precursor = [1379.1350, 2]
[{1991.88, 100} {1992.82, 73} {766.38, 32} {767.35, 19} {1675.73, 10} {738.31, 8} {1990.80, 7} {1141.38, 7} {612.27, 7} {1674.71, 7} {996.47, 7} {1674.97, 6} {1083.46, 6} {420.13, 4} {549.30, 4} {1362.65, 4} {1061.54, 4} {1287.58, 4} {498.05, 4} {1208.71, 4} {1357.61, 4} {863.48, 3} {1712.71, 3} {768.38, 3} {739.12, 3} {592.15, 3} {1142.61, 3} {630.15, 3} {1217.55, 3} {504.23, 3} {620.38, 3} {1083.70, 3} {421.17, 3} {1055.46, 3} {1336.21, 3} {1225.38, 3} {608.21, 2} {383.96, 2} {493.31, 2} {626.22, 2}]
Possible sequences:
#1 SSAAQAIHPGYGFLSENMEFAELC(+57.02)K - fairly confident, 90%
PTMs: carbamidomethylation on C24
Chemical formula: C121H181N31O39S2
Mass error: -0.7 ppm
Bonds covered: 10 of 24
Neutral mass: 2756.255 Da
Assignments: y3 420.13; y4 549.30; y5 620.38; y9 1141.38; y11 1357.61; y14 1674.71; y17 1991.88; b8 766.38; b9 863.48; b11 1083.46; b13 1287.58; b19 1990.80; b6-H2O 498.05; b7-NH3 612.27; b17-H2O 1712.71; a8 738.31; a11 1055.46; y17 M+1 1992.82

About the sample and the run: Organism of origin: Mus musculus. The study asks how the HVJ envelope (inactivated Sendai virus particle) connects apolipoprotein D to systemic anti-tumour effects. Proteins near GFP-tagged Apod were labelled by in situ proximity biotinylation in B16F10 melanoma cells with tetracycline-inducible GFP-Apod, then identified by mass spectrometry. Conditions of this sample: strain: B16F10; material: cells; genotype: Tet-inducible GFP-Apod. Protease: trypsin. Data acquired on LTQ Orbitrap Elite. The fragment scans are low resolution (about ±0.5 m/z).